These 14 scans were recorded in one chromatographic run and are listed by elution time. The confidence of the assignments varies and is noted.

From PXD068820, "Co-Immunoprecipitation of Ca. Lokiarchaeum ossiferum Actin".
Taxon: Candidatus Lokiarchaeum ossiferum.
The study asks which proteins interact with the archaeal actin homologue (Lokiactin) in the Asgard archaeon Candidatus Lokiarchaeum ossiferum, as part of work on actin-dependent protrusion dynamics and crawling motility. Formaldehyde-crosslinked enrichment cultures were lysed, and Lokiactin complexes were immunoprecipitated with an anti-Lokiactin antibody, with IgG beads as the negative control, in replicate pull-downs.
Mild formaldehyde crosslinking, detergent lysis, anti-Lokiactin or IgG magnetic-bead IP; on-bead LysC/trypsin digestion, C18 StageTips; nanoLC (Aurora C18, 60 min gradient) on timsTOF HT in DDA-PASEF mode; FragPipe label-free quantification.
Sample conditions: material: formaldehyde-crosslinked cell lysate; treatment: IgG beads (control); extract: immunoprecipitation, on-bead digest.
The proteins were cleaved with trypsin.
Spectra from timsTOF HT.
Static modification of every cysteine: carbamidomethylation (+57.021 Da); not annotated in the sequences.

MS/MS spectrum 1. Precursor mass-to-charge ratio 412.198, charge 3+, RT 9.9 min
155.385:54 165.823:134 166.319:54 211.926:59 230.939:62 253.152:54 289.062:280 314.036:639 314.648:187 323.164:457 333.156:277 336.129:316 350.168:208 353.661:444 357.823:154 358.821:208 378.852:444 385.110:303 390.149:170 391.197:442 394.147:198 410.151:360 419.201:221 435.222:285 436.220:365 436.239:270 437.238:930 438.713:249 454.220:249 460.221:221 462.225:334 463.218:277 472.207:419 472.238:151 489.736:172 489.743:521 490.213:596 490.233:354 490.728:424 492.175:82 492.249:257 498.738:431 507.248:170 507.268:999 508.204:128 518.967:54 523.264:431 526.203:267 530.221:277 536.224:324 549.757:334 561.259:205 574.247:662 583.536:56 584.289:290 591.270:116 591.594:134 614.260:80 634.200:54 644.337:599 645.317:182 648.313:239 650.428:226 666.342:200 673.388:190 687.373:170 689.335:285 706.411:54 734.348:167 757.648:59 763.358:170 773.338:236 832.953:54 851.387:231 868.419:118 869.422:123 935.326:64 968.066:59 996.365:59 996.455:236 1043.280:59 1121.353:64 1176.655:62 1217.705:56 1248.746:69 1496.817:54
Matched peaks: AFGG internal at 333.156, y7++ at 391.197, y4-NH3+ at 419.201, y4+ at 436.239, y9-H2O++ at 489.736, HQSH internal at 490.213, y5-NH3+ at 490.233, y9++ at 498.738, y5+ at 507.268, b5-NH3+ at 574.247, b5+ at 591.270, y6+ at 644.337, y8-NH3+ at 851.387, y8+ at 868.419, y8+ 13C at 869.422
Best hit: THQSHHAFGGR (confidence 0.85)

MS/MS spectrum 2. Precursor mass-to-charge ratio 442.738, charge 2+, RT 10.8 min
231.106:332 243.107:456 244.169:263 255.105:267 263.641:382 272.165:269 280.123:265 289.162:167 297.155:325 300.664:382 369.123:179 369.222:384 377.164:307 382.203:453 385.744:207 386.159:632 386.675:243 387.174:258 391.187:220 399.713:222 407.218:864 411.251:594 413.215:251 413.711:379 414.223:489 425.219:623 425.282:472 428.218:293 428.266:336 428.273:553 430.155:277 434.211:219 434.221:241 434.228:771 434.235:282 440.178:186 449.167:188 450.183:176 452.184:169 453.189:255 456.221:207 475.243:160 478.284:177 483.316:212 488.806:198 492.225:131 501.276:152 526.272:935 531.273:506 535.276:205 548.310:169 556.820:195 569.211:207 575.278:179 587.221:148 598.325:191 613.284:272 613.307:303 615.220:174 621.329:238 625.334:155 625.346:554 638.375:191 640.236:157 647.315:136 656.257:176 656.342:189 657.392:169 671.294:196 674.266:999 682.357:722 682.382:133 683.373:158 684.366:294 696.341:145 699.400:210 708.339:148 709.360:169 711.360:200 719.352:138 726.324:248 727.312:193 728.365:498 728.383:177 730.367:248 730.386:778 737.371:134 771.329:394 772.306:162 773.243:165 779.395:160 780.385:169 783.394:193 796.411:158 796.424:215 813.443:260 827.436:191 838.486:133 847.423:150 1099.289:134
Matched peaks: b3+ at 243.107, y4-NH3++ at 263.641, y7++ at 407.218, y3-NH3+ at 411.251, y3+ at 428.273, precursor-NH3++ at 434.228, b5-NH3+ at 440.178, y4-NH3+ at 526.272, b6+ at 613.307, y5-NH3+ at 625.346, y6-NH3+ at 682.357, y6+ at 699.400, y7-NH3+ at 796.411, y7+ at 813.443
Best hit: ANGVDRPR (confidence 0.65)

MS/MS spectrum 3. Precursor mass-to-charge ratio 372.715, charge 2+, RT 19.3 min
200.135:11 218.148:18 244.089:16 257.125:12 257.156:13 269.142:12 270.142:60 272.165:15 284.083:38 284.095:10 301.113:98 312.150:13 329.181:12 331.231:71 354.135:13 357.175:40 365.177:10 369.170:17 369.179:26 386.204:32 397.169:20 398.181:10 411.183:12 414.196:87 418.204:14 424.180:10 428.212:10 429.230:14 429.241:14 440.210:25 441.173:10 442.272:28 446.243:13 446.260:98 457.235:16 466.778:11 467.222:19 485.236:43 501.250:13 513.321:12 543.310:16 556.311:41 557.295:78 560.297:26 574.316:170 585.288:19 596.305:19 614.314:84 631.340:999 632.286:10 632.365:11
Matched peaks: y2+ at 218.148, GQD internal at 301.113, y3+ at 331.231, QDL internal at 357.175, b4-NH3+ at 397.169, b4+ at 414.196, QDLA internal at 428.212, y4-NH3+ at 429.230, y4+ at 446.260, y5-H2O+ at 556.311, y5-NH3+ at 557.295, y5+ at 574.316, y6-NH3+ at 614.314, y6+ at 631.340
Best hit: LGQDLAK (confidence 0.95)

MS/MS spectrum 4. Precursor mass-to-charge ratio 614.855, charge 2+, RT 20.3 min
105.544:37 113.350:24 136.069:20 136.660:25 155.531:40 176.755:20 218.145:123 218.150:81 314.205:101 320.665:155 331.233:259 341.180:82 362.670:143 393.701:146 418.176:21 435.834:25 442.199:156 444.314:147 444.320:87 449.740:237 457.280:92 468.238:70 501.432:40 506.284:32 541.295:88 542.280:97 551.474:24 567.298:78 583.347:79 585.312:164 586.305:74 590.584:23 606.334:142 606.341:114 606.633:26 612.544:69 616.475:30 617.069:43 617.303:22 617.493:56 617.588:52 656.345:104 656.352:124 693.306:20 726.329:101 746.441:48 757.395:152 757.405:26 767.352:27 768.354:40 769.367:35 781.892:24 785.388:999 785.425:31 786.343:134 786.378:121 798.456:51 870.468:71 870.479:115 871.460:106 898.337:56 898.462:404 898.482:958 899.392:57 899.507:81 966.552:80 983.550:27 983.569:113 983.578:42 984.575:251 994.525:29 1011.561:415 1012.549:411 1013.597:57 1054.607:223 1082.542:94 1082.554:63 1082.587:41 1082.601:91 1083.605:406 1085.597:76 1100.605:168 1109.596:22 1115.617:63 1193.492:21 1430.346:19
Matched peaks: y2+ at 218.150, y3-NH3+ at 314.205, y3+ at 331.233, y4+ at 444.320, b8++ at 449.740, b9++ at 506.284, b5-H2O+ at 567.298, b5+ at 585.312, precursor-NH3++ at 606.341, b6+ at 656.345, a7+ at 757.395, b7-NH3+ at 768.354, b7+ at 785.388, a8+ at 870.479, b8+ at 898.482, y9-H2O+ at 983.550, a9+ at 983.569, b9-NH3+ at 994.525, b9+ at 1011.561, y10-H2O+ at 1054.607, b10+ at 1082.601
Best hit: RAQQTAEIIAK (confidence 0.80)

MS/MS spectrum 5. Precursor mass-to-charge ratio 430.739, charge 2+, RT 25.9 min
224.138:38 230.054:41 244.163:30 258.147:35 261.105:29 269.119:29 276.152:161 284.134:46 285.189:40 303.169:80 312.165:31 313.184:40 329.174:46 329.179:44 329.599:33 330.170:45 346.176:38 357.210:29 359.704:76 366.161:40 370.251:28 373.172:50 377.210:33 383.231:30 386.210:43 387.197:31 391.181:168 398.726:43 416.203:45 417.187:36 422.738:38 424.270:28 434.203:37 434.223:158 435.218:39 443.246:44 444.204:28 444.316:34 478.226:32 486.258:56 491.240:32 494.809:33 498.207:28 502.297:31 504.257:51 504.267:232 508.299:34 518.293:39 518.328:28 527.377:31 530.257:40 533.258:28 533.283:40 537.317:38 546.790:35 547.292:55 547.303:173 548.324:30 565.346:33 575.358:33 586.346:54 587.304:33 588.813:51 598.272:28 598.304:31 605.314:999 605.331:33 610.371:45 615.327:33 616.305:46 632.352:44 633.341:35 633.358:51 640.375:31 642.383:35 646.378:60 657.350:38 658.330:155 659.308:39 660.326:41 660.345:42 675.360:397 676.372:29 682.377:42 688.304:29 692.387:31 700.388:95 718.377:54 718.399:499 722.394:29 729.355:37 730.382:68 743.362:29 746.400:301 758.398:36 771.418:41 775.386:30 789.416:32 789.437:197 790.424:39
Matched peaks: y2-H2O+ at 258.147, y2+ at 276.152, b4+ at 357.210, y6++ at 359.704, y3-H2O+ at 373.172, y7-H2O++ at 386.210, y3+ at 391.181, y4-H2O+ at 486.258, y4+ at 504.267, y5-H2O+ at 587.304, y5+ at 605.314, y6-H2O+ at 700.388, y6+ at 718.399, y7-H2O+ at 771.418, y7+ at 789.437
Best hit: AALTIDEK (confidence 0.95)

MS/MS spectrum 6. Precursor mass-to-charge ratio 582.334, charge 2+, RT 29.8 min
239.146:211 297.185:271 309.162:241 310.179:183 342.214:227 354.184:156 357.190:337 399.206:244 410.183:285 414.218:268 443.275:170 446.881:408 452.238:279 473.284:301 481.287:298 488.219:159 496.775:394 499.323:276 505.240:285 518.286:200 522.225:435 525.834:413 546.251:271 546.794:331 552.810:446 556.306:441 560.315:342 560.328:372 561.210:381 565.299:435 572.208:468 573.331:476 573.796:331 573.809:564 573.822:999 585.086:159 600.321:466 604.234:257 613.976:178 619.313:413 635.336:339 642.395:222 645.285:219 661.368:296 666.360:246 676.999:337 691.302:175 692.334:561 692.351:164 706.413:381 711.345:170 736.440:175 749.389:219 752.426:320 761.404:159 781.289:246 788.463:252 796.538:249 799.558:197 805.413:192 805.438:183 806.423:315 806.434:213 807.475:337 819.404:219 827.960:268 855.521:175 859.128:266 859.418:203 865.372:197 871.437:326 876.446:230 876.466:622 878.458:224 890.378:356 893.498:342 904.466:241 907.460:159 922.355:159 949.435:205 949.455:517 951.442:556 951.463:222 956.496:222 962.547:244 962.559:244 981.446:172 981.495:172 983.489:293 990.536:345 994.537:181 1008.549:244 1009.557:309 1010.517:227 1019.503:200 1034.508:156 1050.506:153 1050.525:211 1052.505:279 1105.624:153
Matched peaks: y3-NH3+ at 342.214, b3+ at 357.190, precursor-H2O++ at 573.331, precursor-NH3++ at 573.822, b6+ at 692.334, y6+ at 706.413, b7+ at 805.413, y7+ at 807.475, b8-NH3+ at 859.418, b8+ at 876.466, y9-NH3+ at 990.536
Best hit: RAETAYIALR (confidence 0.40)

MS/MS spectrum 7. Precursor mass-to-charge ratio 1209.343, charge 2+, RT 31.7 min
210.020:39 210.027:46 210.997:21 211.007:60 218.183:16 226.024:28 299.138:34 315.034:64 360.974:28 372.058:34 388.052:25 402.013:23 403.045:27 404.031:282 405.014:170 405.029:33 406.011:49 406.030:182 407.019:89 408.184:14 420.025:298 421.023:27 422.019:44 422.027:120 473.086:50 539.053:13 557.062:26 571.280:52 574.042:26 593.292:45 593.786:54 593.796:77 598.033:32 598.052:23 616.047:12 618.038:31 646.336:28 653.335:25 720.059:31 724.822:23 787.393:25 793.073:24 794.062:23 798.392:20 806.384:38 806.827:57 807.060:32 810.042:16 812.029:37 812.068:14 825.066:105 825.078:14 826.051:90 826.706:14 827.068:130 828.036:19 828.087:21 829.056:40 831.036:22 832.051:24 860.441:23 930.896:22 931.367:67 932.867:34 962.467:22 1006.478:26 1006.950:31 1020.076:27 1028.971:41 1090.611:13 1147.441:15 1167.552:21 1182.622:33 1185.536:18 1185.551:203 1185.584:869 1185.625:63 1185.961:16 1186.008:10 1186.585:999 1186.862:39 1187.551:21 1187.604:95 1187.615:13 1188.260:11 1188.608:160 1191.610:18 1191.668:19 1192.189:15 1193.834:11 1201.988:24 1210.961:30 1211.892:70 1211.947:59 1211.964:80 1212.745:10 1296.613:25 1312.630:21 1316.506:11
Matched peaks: no ion series assigned
Best hit: not identified

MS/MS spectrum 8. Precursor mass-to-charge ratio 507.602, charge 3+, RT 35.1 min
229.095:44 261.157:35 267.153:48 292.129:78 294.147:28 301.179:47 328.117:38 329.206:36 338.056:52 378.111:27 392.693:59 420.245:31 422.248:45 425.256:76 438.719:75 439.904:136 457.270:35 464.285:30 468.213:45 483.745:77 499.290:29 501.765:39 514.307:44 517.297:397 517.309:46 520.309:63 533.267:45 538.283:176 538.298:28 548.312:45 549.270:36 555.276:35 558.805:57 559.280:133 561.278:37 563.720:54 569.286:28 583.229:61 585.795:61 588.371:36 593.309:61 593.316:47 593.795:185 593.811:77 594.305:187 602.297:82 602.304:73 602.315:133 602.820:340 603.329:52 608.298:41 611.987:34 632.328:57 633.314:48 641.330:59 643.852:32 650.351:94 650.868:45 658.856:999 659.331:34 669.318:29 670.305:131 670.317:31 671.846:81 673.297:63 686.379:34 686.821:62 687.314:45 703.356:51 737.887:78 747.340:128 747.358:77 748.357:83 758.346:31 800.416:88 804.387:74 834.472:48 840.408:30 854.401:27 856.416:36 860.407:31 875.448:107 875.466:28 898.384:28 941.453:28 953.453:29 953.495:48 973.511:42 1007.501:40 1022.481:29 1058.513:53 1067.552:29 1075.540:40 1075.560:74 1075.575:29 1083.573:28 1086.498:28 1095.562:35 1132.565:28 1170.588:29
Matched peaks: no ion series assigned
Best hit: no confident match

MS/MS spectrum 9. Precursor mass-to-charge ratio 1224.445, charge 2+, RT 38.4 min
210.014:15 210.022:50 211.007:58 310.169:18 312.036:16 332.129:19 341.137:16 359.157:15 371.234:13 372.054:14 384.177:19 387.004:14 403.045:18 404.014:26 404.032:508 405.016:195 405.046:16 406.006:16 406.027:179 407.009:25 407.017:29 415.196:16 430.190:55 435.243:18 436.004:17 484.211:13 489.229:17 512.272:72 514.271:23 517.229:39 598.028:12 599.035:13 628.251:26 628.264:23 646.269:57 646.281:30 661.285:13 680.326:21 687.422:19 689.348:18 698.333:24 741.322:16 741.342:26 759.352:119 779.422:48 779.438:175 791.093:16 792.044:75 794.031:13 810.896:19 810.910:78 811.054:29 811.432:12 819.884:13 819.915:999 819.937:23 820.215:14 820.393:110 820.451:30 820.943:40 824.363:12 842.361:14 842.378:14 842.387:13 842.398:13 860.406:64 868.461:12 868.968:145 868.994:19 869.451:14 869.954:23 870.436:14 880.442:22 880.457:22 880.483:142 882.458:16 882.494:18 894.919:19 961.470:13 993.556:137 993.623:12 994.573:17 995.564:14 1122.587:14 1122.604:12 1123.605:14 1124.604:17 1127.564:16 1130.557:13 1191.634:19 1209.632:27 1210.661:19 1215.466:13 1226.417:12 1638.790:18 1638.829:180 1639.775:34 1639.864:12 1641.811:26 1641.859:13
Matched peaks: no ion series assigned
Best hit: no peptide assigned

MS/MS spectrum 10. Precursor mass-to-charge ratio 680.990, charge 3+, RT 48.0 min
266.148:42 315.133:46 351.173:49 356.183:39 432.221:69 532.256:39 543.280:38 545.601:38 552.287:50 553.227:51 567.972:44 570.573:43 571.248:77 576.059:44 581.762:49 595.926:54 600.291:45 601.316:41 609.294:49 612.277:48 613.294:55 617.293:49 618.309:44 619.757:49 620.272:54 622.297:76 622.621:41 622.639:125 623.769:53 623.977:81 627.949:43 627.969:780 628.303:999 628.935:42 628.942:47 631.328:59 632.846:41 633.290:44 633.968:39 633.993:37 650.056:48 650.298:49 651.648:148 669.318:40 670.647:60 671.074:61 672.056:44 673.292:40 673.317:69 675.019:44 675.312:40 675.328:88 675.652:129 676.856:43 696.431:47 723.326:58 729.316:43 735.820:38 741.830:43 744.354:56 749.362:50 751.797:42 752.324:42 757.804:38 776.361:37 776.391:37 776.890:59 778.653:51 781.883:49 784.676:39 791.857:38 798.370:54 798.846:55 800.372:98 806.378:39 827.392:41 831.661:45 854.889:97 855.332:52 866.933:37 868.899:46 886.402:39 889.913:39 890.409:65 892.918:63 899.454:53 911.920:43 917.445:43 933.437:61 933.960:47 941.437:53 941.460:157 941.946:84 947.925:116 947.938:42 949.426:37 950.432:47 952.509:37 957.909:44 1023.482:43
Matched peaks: no ion series assigned
Best hit: unidentified

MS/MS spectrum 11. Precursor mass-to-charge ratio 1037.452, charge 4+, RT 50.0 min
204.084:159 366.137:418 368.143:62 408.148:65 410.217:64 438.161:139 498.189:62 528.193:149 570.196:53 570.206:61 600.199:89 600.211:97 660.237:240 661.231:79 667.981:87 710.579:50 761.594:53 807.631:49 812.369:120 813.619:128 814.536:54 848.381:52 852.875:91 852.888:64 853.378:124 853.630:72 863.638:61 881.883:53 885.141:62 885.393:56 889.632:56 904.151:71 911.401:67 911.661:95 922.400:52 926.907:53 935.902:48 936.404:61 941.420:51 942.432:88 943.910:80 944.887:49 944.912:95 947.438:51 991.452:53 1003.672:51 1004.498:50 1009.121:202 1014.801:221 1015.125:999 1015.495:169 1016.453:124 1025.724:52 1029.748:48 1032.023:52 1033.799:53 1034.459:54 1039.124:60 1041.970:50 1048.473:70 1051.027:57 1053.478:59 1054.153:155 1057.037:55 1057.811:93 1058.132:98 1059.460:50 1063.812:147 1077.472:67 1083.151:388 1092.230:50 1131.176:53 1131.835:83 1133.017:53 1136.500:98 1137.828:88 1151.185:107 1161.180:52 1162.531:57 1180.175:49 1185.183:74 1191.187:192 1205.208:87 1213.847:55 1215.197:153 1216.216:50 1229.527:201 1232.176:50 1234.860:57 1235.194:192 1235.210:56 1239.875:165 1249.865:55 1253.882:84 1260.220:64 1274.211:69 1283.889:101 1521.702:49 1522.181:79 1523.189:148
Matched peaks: no ion series assigned
Best hit: unknown

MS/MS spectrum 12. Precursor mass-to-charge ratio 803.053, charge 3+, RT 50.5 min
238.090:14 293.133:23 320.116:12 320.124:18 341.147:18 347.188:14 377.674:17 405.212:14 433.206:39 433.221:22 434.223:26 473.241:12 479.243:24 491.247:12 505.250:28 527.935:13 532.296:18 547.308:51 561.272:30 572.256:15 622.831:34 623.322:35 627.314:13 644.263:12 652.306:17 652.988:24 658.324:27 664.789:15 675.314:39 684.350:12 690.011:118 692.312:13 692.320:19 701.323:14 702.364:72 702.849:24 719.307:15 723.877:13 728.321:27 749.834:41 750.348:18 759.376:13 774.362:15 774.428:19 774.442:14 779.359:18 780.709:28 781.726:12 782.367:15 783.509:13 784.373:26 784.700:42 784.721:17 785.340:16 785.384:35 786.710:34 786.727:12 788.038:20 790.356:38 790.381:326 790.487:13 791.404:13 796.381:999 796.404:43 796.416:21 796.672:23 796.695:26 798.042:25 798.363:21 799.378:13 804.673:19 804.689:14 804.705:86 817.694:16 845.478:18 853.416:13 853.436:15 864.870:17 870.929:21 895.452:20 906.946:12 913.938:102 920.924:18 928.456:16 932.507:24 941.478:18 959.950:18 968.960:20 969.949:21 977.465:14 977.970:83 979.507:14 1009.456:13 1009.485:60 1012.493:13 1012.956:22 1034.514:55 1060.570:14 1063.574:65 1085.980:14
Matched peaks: no ion series assigned
Best hit: none found

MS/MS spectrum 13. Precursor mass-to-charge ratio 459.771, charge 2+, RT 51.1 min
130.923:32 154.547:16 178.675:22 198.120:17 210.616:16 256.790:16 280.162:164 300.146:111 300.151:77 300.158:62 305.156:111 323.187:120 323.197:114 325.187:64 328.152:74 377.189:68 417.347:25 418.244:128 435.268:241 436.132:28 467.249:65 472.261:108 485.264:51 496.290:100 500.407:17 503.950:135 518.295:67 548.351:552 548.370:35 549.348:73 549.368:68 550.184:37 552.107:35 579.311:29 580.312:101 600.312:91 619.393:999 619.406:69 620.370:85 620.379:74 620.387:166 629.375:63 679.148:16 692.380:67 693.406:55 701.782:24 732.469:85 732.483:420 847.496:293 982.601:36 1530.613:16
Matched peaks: b3+ at 300.158, y2-NH3+ at 305.156, y3-NH3+ at 418.244, y3+ at 435.268, y4+ at 548.351, y5+ at 619.393, y6+ at 732.483, y7+ at 847.496
Best hit: ADLALIFR (confidence 0.90)

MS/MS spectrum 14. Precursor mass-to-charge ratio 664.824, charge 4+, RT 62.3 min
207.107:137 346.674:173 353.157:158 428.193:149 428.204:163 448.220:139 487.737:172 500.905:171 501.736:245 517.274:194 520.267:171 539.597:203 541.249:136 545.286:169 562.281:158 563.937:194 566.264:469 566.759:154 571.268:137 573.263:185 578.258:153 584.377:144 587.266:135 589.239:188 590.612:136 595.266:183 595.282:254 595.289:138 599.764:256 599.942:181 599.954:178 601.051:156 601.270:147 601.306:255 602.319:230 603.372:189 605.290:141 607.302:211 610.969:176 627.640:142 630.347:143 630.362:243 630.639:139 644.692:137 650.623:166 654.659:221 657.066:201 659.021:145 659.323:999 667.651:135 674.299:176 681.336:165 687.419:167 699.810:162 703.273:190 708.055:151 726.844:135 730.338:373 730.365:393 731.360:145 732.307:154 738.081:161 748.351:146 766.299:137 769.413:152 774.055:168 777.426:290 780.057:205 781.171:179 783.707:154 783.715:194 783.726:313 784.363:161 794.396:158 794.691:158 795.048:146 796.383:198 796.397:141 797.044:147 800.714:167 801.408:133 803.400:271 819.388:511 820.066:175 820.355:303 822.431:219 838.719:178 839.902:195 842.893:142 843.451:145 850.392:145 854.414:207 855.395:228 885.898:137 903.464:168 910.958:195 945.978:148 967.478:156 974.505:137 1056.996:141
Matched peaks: no ion series assigned
Best hit: unidentified